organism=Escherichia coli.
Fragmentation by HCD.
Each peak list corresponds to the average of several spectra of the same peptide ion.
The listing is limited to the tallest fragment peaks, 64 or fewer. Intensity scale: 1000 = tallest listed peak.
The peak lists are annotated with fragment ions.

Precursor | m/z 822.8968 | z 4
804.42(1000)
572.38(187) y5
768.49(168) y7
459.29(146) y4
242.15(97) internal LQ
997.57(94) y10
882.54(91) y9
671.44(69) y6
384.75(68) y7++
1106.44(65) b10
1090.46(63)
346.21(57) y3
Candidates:
1. Q[-17.0265]ALENGDEEHGTSVHFVTDELDGGPVILQAK (0.90)
Calculated mass: 3287.5582 Da | Bond coverage: 8 of 30 | Protein match: Phosphoribosylglycinamide formyltransferase (purN, P08179)